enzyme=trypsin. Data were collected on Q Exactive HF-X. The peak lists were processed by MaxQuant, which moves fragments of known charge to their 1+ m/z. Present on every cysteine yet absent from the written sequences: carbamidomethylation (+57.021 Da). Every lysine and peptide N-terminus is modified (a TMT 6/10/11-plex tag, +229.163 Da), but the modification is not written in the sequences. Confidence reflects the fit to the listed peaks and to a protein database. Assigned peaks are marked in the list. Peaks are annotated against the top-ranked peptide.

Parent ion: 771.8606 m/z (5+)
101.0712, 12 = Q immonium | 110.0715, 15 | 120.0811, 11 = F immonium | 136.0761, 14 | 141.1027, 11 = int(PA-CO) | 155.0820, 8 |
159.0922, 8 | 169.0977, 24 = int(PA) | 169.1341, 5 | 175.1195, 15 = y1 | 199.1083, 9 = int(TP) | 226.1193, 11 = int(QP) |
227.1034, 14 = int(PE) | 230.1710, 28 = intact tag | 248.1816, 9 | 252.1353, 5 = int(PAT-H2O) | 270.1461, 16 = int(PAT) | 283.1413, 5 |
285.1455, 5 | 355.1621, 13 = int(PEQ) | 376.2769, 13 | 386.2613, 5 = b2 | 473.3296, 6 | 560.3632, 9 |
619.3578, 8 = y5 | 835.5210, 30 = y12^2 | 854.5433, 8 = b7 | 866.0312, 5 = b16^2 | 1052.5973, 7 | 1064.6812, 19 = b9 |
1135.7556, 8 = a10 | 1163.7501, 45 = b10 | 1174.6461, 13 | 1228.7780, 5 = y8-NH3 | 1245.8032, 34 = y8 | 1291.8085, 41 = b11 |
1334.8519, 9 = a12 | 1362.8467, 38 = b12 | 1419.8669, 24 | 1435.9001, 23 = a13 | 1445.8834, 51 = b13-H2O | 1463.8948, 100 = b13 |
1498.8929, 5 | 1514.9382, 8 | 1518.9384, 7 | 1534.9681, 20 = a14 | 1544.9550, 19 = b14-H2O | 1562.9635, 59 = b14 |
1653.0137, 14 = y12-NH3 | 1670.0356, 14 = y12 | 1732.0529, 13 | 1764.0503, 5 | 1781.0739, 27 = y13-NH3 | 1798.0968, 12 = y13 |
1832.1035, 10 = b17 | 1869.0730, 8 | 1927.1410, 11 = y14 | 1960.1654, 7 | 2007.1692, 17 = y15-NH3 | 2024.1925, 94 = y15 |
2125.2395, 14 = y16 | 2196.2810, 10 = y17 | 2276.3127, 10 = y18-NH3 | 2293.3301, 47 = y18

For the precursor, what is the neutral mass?
Taking the proton mass 1.00728 off the m/z and then multiplying by 5 gives 3854.267 Da.

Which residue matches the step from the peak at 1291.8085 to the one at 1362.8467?
Spacing 71.0382 -> alanine (A), residue mass 71.0371.

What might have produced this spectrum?
GVAGALRPLVQATVPATPEQPVLDLKRPFLSR, 99%

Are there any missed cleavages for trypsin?
1: after K26.

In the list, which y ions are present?
y1, y5, y8, y12, y13, y14, y15, y16, y17 and y18.